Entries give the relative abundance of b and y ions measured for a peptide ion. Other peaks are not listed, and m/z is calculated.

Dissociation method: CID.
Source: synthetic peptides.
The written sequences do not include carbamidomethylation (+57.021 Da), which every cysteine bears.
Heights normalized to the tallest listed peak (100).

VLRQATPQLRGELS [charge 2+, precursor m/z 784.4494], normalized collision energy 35
219.134 : 1 y2 / 348.177 : 1 y3 / 369.261 : 12 b3 / 405.198 : 1 y4 / 447.761 : 1 b8++ / 450.251 : 1 y8++ / 497.319 : 5 b4 / 504.303 : 2 b9++ / 536.293 : 1 y10++ / 561.299 : 7 y5 /
568.357 : 12 b5 / 582.354 : 27 b10++ / 600.323 : 1 y11++ / 610.865 : 6 b11++ / 669.404 : 33 b6 / 674.383 : 5 y6 / 675.386 : 100 b12++ / 678.373 : 10 y12++ / 731.928 : 30 b13++ / 734.915 : 7 y13++ /
766.457 : 24 b7 / 802.442 : 1 y7 / 894.516 : 12 b8 / 899.495 : 43 y8 / 1000.542 : 15 y9 / 1007.600 : 10 b9 / 1071.579 : 15 y10 / 1163.701 : 1 b10 / 1199.638 : 20 y11 / 1220.722 : 1 b11 /
1349.765 : 1 b12 / 1355.739 : 1 y12

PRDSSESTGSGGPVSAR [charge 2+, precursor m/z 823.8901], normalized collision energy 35
246.156 : 2 y2 / 254.161 : 12 b2 / 333.188 : 7 y3 / 369.188 : 33 b3 / 394.206 : 1 y9++ / 432.257 : 2 y4 / 456.220 : 7 b4 / 488.246 : 1 y11++ / 529.309 : 10 y5 / 531.228 : 2 b11++ /
543.252 : 7 b5 / 586.331 : 16 y6 / 596.284 : 1 y13++ / 608.265 : 3 b13++ / 639.800 : 3 y14++ / 643.352 : 27 y7 / 657.800 : 3 b14++ / 672.295 : 61 b6 / 697.313 : 1 y15++ / 701.316 : 6 b15++ /
730.384 : 17 y8 / 736.834 : 4 b16++ / 759.327 : 10 b7 / 775.364 : 33 y16++ / 787.406 : 38 y9 / 860.374 : 4 b8 / 888.453 : 25 y10 / 917.396 : 8 b9 / 975.485 : 100 y11 / 1004.428 : 7 b10 /
1061.449 : 15 b11 / 1104.528 : 15 y12 / 1118.471 : 28 b12 / 1191.560 : 20 y13 / 1215.524 : 1 b13 / 1278.592 : 81 y14 / 1314.592 : 21 b14 / 1393.619 : 60 y15 / 1401.624 : 5 b15 / 1472.661 : 21 b16

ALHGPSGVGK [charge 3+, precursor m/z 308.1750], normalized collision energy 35
147.113 : 7 y1 / 152.105 : 7 y3++ / 161.597 : 1 b3++ / 180.616 : 11 y4++ / 185.128 : 6 b2 / 190.108 : 1 b4++ / 204.134 : 48 y2 / 224.132 : 1 y5++ / 238.634 : 13 b5++ / 282.150 : 19 b6++ /
301.169 : 4 y7++ / 322.187 : 5 b3 / 360.195 : 100 b8++ / 360.224 : 100 y4 / 369.698 : 35 y8++ / 379.209 : 12 b4 / 388.706 : 11 b9++ / 426.240 : 36 y9++ / 447.256 : 29 y5 / 476.262 : 1 b5 /
544.309 : 1 y6 / 563.294 : 6 b6 / 601.330 : 1 y7 / 620.315 : 3 b7 / 719.383 : 1 b8 / 738.389 : 1 y8

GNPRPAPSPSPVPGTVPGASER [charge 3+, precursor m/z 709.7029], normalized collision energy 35
213.116 : 1 b4++ / 231.619 : 1 y4++ / 260.130 : 1 y5++ / 261.643 : 1 b5++ / 269.124 : 1 b3 / 297.161 : 1 b6++ / 304.162 : 1 y2 / 308.656 : 5 y6++ / 345.688 : 1 b7++ / 358.190 : 1 y7++ /
389.204 : 1 b8++ / 391.194 : 1 y3 / 425.226 : 2 b4 / 437.730 : 1 b9++ / 462.231 : 1 y4 / 481.246 : 4 b10++ / 485.751 : 70 y10++ / 519.252 : 2 y5 / 522.278 : 1 b5 / 529.773 : 5 b11++ /
535.285 : 1 y11++ / 579.307 : 100 b12++ / 583.812 : 21 y12++ / 593.315 : 3 b6 / 616.305 : 54 y6 / 627.833 : 6 b13++ / 656.344 : 4 b14++ / 675.854 : 13 y14++ / 690.368 : 1 b7 / 715.373 : 3 y7 /
719.370 : 1 y15++ / 756.402 : 49 b16++ / 777.400 : 10 b8 / 803.415 : 1 y17++ / 804.928 : 1 b17++ / 816.421 : 3 y8 / 833.439 : 1 b18++ / 868.958 : 2 b19++ / 873.442 : 5 y9 / 874.453 : 2 b9 /
912.474 : 1 b20++ / 929.992 : 1 y19++ / 961.485 : 19 b10 / 970.495 : 75 y10 / 1035.540 : 1 y21++ / 1069.564 : 2 y11 / 1157.606 : 39 b12 / 1166.616 : 3 y12 / 1253.648 : 1 y13 / 1254.659 : 1 b13 /
1311.680 : 1 b14 / 1350.701 : 1 y14 / 1412.728 : 1 b15 / 1511.797 : 1 b16

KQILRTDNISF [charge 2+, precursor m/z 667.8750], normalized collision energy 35
253.118 : 9 y2 / 257.161 : 2 b2 / 320.219 : 1 b5++ / 366.202 : 1 y3 / 370.245 : 3 b3 / 370.742 : 3 b6++ / 426.714 : 1 y7++ / 428.256 : 2 b7++ / 480.245 : 3 y4 / 483.256 : 3 y8++ /
483.329 : 3 b4 / 485.277 : 22 b8++ / 539.798 : 1 y9++ / 541.819 : 100 b9++ / 585.336 : 87 b10++ / 595.272 : 12 y5 / 603.828 : 2 y10++ / 639.430 : 10 b5 / 696.320 : 2 y6 / 740.478 : 3 b6 /
852.421 : 10 y7 / 855.505 : 29 b7 / 965.505 : 15 y8 / 969.548 : 9 b8 / 1078.589 : 28 y9 / 1082.632 : 15 b9 / 1169.664 : 1 b10 / 1206.648 : 28 y10

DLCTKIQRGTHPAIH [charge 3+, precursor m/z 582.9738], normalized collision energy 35
219.129 : 1 y4++ / 229.118 : 4 b2 / 269.161 : 10 y2 / 287.658 : 1 y5++ / 338.182 : 1 y6++ / 340.198 : 2 y3 / 366.191 : 1 b6++ / 389.149 : 5 b3 / 430.221 : 1 b7++ / 437.251 : 24 y4 /
444.744 : 2 y8++ / 490.197 : 5 b4 / 508.271 : 11 b8++ / 508.773 : 11 y9++ / 565.315 : 49 y10++ / 574.310 : 31 y5 / 587.306 : 1 b10++ / 618.292 : 3 b5 / 629.362 : 10 y11++ / 655.835 : 50 b11++ /
675.357 : 3 y6 / 679.886 : 23 y12++ / 704.362 : 3 b12++ / 731.376 : 12 b6 / 732.379 : 6 y7 / 739.880 : 80 b13++ / 759.902 : 58 y13++ / 796.422 : 100 b14++ / 816.444 : 2 y14++ / 859.434 : 1 b7 /
888.480 : 1 y8 / 1015.535 : 1 b8 / 1016.538 : 1 y9 / 1072.557 : 1 b9 / 1129.623 : 1 y10 / 1173.604 : 1 b10 / 1257.717 : 1 y11 / 1310.663 : 2 b11 / 1407.716 : 1 b12

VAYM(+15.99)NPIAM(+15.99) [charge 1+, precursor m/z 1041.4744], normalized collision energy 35
334.176 : 1 b3 / 350.174 : 1 y3 / 447.227 : 49 y4 / 481.212 : 2 b4 / 561.270 : 20 y5 / 595.254 : 13 b5 / 692.307 : 4 b6 / 708.305 : 8 y6 / 805.391 : 30 b7 / 871.369 : 27 y7 /
876.428 : 100 b8 / 942.406 : 3 y8

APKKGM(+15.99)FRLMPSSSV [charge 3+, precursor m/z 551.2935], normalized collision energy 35
169.097 : 1 b2 / 205.118 : 7 y2 / 213.147 : 1 b4++ / 292.150 : 1 y3 / 297.192 : 1 b3 / 315.176 : 1 b6++ / 379.182 : 1 y4 / 388.710 : 1 b7++ / 425.287 : 1 b4 / 466.760 : 1 b8++ /
476.235 : 10 y5 / 482.309 : 1 b5 / 523.302 : 3 b9++ / 588.823 : 30 b10++ / 607.276 : 1 y6 / 614.297 : 1 y11++ / 629.344 : 1 b6 / 637.349 : 1 b11++ / 680.865 : 23 b12++ / 720.360 : 2 y7 /
724.381 : 66 b13++ / 742.392 : 2 y13++ / 767.897 : 100 b14++ / 790.918 : 1 y14++ / 876.461 : 1 y8 / 932.513 : 1 b8 / 1023.529 : 1 y9 / 1176.638 : 1 b10

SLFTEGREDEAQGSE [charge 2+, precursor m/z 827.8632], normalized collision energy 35
235.092 : 1 y2 / 292.114 : 13 y3 / 348.192 : 4 b3 / 396.206 : 1 b7++ / 420.173 : 27 y4 / 449.239 : 4 b4 / 491.210 : 26 y5 / 518.241 : 1 b9++ / 539.226 : 1 y10++ / 578.282 : 6 b5 /
582.762 : 12 b10++ / 618.281 : 14 b11++ / 620.252 : 8 y6 / 635.304 : 1 b6 / 654.271 : 14 y12++ / 682.310 : 64 b12++ / 710.821 : 52 b13++ / 727.805 : 53 y13++ / 735.279 : 7 y7 / 754.337 : 100 b14++ /
784.347 : 2 y14++ / 791.405 : 13 b7 / 864.322 : 5 y8 / 920.447 : 14 b8 / 1020.423 : 5 y9 / 1035.474 : 31 b9 / 1077.444 : 32 y10 / 1164.517 : 74 b10 / 1206.487 : 10 y11 / 1235.554 : 81 b11 /
1307.535 : 14 y12 / 1363.612 : 86 b12 / 1420.634 : 11 b13 / 1454.603 : 3 y13 / 1507.666 : 1 b14

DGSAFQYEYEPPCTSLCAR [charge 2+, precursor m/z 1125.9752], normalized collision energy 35
331.125 : 1 b4 / 406.187 : 1 y3 / 478.193 : 1 b5 / 519.271 : 1 y4 / 531.247 : 1 y9++ / 606.252 : 3 b6 / 606.303 : 3 y5 / 677.300 : 1 y11++ / 707.350 : 2 y6 / 769.315 : 2 b7 /
823.353 : 1 y13++ / 867.381 : 1 y7 / 887.382 : 1 y14++ / 898.358 : 4 b8 / 960.916 : 1 y15++ / 964.434 : 3 y8 / 996.435 : 1 y16++ / 1039.951 : 1 y17++ / 1061.421 : 100 b9 / 1061.487 : 100 y9 /
1068.462 : 1 y18++ / 1190.464 : 42 b10 / 1190.529 : 42 y10 / 1287.516 : 1 b11 / 1353.593 : 7 y11 / 1384.569 : 1 b12 / 1482.635 : 5 y12 / 1544.600 : 1 b13 / 1645.647 : 5 b14 / 1645.698 : 5 y13 /
1732.680 : 1 b15 / 1773.757 : 1 y14 / 1845.764 : 1 b16 / 1920.825 : 1 y15